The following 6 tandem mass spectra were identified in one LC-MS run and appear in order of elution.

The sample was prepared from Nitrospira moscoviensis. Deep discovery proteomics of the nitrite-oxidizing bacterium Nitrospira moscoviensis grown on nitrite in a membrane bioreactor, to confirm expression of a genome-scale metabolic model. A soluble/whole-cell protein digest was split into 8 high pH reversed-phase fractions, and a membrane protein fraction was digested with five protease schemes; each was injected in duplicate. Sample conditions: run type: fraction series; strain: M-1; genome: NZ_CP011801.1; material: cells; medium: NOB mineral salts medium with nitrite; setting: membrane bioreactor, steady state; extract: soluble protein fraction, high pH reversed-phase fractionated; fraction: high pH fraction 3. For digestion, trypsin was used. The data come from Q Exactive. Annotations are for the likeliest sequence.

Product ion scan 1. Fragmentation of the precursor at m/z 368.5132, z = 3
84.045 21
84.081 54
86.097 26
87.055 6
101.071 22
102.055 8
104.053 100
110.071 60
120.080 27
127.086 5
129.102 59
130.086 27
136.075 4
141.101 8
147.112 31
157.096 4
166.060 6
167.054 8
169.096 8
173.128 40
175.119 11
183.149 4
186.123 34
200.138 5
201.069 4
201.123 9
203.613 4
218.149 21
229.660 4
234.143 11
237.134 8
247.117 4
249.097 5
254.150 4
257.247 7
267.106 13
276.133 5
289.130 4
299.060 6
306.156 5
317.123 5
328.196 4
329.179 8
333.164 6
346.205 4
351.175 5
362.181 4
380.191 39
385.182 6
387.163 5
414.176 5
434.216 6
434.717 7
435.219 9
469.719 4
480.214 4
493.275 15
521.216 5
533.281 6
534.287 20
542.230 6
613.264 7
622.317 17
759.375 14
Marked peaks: y1+ (147.112); y2+ (218.149); y3+ (346.205); y4+ (493.275); y5+ (622.317); y6+ (759.375); y6++ (380.191); y1-H2O+ (129.102); y1-NH3+ (130.086); y2-H2O+ (200.138); y2-NH3+ (201.123); y3-H2O+ (328.196); y3-NH3+ (329.179); internal VH (237.134); internal HE-H2O (249.097); internal HE (267.106); internal FQ (276.133); internal NVH (351.175); internal HEF (414.176); internal NVHE (480.214); internal HEFQ (542.230); immonium E-H2O (84.045); immonium K-NH3 (84.081); immonium N (87.055); immonium Q (101.071); immonium E (102.055); immonium M (104.053); immonium H (110.071); immonium F (120.080)
Call: MNVHEFQAK, 0.99
Theoretical neutral mass: 1102.5230 Da; Error: -4.7 ppm; Bonds covered: 6 of 8; Protein match: Succinate--CoA ligase [ADP-forming] subunit beta (sucC, A0A0K2G945); Position in protein: 1-9; Order not fixed by the main ion series: M1-V3

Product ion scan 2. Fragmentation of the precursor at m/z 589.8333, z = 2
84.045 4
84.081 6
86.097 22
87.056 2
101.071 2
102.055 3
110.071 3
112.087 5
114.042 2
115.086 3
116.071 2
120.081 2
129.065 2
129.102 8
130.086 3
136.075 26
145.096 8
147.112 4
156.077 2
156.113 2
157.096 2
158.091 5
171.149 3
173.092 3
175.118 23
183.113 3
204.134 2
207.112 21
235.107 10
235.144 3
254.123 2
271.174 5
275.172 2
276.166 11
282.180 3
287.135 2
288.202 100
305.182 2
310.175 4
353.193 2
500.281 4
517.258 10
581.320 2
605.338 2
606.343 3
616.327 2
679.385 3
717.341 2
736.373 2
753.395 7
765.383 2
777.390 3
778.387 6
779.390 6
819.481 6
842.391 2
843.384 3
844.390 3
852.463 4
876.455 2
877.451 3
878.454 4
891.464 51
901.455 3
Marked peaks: y1+ (175.118); y2+ (288.202); y4+ (500.281); b3+ (310.175); b6+ (679.385); b8+ (891.464); y1-NH3+ (158.091); y2-NH3+ (271.174); y6-NH3+ (753.395); y7-NH3+ (852.463); a1+ (84.045); a2+ (183.113); a3+ (282.180); parent-NH3++ (581.320); immonium L/I (86.097); immonium N (87.056); immonium Q (101.071); immonium R-NH3 (112.087)
Call: [-17.0265]-QVVVNRPDLR, 0.90
Theoretical neutral mass: 1177.6568 Da; Error: -4.0 ppm; Bonds covered: 4 of 9; Protein match: ATP-dependent zinc metalloprotease FtsH (ftsH, A0A0K2GB75); Position in protein: 318-327; Order not fixed by the main ion series: Q1-V3, V4-R6, P7-D8

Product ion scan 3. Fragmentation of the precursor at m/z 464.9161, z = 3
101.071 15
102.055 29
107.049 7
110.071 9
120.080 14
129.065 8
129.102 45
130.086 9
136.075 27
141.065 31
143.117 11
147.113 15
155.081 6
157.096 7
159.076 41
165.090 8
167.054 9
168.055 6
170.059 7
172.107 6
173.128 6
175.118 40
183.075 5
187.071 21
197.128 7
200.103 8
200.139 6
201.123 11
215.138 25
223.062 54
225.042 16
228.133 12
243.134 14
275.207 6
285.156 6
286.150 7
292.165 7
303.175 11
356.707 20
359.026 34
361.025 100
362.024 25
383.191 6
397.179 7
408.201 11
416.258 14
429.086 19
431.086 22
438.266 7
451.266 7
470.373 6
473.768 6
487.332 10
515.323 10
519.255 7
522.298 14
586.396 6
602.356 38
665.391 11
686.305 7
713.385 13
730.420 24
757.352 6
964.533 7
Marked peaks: y1+ (147.113); y2+ (275.207); y3+ (438.266); y5+ (665.391); y8+ (964.533); b2+ (187.071); y1-H2O+ (129.102); y1-NH3+ (130.086); y8-H2O++ (473.768); a2+ (159.076); immonium E (102.055); immonium Y (136.075)
Call: GELEEAVNLYKK, 0.99
Theoretical neutral mass: 1391.7296 Da; Error: -2.3 ppm; Bonds covered: 6 of 11; Protein match: Tetratricopeptide repeat protein (NITMOv2_0946, A0A0K2G8W4); Position in protein: 34-45; Order not fixed by the main ion series: G1-E2, L3-E4, E5-V7, N8-L9

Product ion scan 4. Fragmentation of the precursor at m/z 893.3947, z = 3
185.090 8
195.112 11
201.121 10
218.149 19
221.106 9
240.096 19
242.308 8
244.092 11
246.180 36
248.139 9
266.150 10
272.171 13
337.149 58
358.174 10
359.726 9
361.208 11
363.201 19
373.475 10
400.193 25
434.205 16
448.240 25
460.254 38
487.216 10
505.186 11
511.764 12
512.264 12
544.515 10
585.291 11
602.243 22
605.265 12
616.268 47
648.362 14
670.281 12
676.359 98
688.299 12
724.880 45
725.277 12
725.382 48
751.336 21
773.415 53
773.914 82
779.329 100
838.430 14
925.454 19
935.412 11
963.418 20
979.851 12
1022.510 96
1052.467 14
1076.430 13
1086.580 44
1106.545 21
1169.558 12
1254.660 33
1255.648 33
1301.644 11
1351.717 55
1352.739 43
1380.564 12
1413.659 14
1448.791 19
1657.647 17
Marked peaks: y2+ (218.149); y7+ (838.430); y8+ (925.454); y9+ (1022.510); y9++ (511.764); y10++ (585.291); y12+ (1413.659); b4+ (400.193); b6+ (616.268); b7+ (779.329); b9+ (963.418); b13+ (1380.564); y2-NH3+ (201.121); a7+ (751.336); internal AGD (244.092); internal PSSSQ (487.216); internal PSSSQD (602.243); y9++ isotope (512.264)
Call: RAGDSEYPSSSQDEFPSYEQTVAK, 0.90
Theoretical neutral mass: 2677.1780 Da; Error: -5.9 ppm; Bonds covered: 11 of 23; Protein match: RNA polymerase, sigma-54 (Sigma N) factor (rpoN, A0A0K2G9L8); Position in protein: 107-130; Order not fixed by the main ion series: R1-D4, S5-E6, P8-S9, S10-Q12, Y18-V22, A23-K24

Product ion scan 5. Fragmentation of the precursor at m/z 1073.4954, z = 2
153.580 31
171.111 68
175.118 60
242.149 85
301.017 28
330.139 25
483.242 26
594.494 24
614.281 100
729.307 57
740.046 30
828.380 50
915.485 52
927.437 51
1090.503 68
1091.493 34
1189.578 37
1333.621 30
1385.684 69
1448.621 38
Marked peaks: y1+ (175.118); y4+ (483.242); y5+ (614.281); y6+ (729.307); y7+ (828.380); y8+ (927.437); y9+ (1090.503); y10+ (1189.578); y12+ (1333.621); b2+ (171.111); b3+ (242.149)
Call: GIAVDQNDGSVYVVDMGNHR, 0.99
Theoretical neutral mass: 2144.9909 Da; Error: -6.8 ppm; Bonds covered: 11 of 19; Protein match: Putative NHL repeat protein (NITMOv2_1342, A0A0K2G9Z7); Position in protein: 829-848; Order not fixed by the main ion series: G1-I2, V4-D8, G9-S10, G17-H19

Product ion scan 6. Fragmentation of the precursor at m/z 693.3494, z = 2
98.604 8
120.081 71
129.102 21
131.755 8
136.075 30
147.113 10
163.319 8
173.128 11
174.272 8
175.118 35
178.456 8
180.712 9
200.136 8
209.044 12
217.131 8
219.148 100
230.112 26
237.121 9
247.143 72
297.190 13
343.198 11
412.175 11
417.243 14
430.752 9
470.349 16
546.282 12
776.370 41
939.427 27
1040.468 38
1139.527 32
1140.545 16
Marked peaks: y1+ (175.118); y3+ (417.243); y4+ (546.282); y6+ (776.370); y7+ (939.427); y8+ (1040.468); y9+ (1139.527); b2+ (247.143); a2+ (219.148); immonium F (120.081); immonium Y (136.075)
Call: VFVTYTEELER, 0.99
Theoretical neutral mass: 1384.6874 Da; Error: -2.3 ppm; Bonds covered: 7 of 10; Protein match: Co-chaperonin GroES (groS, A0A0K2GAU8); Position in protein: 22-32; Order not fixed by the main ion series: V1-F2, T6-E7, L9-E10